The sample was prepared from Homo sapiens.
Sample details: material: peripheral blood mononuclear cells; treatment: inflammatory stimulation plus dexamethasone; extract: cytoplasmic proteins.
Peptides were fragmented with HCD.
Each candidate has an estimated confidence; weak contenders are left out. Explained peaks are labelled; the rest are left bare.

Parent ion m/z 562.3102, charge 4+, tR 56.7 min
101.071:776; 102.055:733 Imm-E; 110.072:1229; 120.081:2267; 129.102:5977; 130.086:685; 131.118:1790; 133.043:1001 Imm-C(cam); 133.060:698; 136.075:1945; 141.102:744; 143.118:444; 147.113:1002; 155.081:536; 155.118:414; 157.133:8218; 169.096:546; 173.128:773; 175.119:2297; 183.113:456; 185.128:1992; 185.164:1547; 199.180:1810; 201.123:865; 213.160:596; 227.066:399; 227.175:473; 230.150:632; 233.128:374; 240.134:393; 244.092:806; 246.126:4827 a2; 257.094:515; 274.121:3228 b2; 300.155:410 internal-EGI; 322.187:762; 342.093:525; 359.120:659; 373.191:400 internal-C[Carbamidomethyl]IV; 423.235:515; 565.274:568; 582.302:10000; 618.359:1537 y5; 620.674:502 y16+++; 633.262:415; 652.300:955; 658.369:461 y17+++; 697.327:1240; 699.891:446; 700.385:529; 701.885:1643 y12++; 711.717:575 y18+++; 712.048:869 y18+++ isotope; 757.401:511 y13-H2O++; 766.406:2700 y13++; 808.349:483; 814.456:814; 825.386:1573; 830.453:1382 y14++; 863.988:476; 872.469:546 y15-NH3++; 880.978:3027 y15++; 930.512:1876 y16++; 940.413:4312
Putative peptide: IC[Carbamidomethyl]IVTKEGIREETVSLRKD, probable, 90%
Mods: carbamidomethylation on C2; Elemental formula: C95H168N28O32S; Matched intensity: 29%; Protein's organism: Homo sapiens; Measured neutral mass: 2245.212 Da; Stretches of unproven order: G8-V14, S15-D19